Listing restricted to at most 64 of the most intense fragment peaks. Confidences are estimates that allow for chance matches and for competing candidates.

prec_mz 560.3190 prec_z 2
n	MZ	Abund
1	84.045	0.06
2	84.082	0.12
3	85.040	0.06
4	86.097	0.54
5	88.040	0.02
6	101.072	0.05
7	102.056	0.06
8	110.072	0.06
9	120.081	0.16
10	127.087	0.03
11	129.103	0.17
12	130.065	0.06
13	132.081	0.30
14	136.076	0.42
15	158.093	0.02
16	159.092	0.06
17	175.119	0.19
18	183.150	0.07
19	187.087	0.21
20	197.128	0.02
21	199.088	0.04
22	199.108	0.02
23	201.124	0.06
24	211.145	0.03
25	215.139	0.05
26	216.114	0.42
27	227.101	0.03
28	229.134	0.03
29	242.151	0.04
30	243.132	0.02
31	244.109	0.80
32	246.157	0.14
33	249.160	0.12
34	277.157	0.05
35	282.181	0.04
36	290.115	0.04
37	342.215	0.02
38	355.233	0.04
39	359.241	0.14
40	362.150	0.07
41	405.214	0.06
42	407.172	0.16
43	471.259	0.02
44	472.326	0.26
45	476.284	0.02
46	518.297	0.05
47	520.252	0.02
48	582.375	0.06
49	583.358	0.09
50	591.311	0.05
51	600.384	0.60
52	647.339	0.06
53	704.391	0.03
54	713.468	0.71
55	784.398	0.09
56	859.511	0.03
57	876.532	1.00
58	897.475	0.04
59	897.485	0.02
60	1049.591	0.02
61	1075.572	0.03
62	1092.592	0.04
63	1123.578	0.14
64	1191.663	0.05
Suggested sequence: GWYLQLLAR
Confidence: near certain
Modifications: none
Calculated mass: 1118.6237 Da
Matched intensity: 72%
Backbone bonds with an ion: 7 of 8
Protein: DEAD/DEAH box helicase family protein (HWQ14_10605, A0A7H8UE78)
Order taken from the database: G1-W2
Assigned peaks: 175.119: y1, 246.157: y2, 359.241: y3, 472.326: y4, 600.384: y5, 713.468: y6, 876.532: y7, 244.109: b2, 407.172: b3, 520.252: b4, 158.093: y1-17, 342.215: y3-17, 583.358: y5-17, 859.511: y7-17, 216.114: a2, 242.151: LQ internal, 249.160: YL-28 internal, 277.157: YL internal, 355.233: LQL internal, 405.214: YLQ internal, 518.297: YLQL internal, 84.045: immonium Q-17, 86.097: immonium L/I, 101.072: immonium Q, 136.076: immonium Y, 159.092: immonium W

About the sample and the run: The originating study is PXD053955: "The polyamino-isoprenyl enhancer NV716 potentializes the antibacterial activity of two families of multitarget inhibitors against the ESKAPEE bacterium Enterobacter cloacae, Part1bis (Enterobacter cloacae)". Taxonomy: Enterobacter cloacae. Sample conditions: strain: ATCC 23355; material: cell lysate; extract: streptavidin enrichment of click-labelled proteins. Protease: trypsin. Source instrument: Q Exactive Plus. Where isotope peaks gave a fragment's charge, it was converted to its singly charged m/z.